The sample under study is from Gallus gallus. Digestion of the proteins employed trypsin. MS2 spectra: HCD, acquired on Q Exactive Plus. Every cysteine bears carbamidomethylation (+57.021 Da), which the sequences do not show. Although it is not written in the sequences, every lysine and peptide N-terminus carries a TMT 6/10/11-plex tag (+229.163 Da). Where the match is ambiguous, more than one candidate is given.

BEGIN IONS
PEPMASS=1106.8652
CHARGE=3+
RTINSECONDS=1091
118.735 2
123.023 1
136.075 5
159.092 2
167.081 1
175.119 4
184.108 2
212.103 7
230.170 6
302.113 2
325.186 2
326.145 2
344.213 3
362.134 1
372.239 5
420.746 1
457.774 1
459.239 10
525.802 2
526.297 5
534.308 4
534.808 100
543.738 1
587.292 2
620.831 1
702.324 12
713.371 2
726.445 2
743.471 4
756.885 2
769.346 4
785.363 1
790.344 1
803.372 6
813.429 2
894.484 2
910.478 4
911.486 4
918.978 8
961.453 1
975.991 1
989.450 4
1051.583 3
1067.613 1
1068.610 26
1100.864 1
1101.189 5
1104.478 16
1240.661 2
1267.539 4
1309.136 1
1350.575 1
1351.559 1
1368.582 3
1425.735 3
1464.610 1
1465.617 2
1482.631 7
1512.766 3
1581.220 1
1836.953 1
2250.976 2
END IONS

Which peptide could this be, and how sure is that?
* NDQDTWDYTNPNLSGQGDPGGNPNKR (0.99)

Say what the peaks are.
175.12 y1; 743.47 y4; 372.24 y4(2+); 457.77 y6(2+); 1068.61 y8; 534.81 y8(2+); 1240.66 y10; 620.83 y10(2+); 1425.74 y12; 713.37 y12(2+); 1512.77 y13; 756.89 y13(2+); 813.43 y14(2+); 1836.95 y16; 918.98 y16(2+); 975.99 y17(2+); 1309.14 y22(2+); 344.21 b1; 459.24 b2; 587.29 b3; 702.32 b4; 803.37 b5; 989.45 b6; 1104.48 b7; 1267.54 b8; 1368.58 b9; 1482.63 b10; 2250.98 b18; 726.45 y4-17; 420.75 y5-17(2+); 1051.58 y8-17; 526.30 y8-17(2+); 785.36 b5-18; 1350.58 b9-18; 1351.56 b9-17; 1464.61 b10-18; 961.45 a6; 1100.86 prec-18(3+); 1101.19 prec-17(3+); 184.11 internal NP-28; 212.10 internal NP; 302.11 internal WD; 325.19 internal PNL; 326.15 internal NPN; 136.08 immonium Y; 159.09 immonium W; 230.17 whole tag; 1465.62 b10-18 iso1

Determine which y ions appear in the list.
y1, y4, y6, y8, y10, y12, y13, y14, y16, y17 and y22.

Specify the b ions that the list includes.
b1, b2, b3, b4, b5, b6, b7, b8, b9, b10 and b18.

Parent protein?
Heterogeneous nuclear ribonucleoprotein L (LOC101749377, A0A8V0Y526), residues 246 to 271.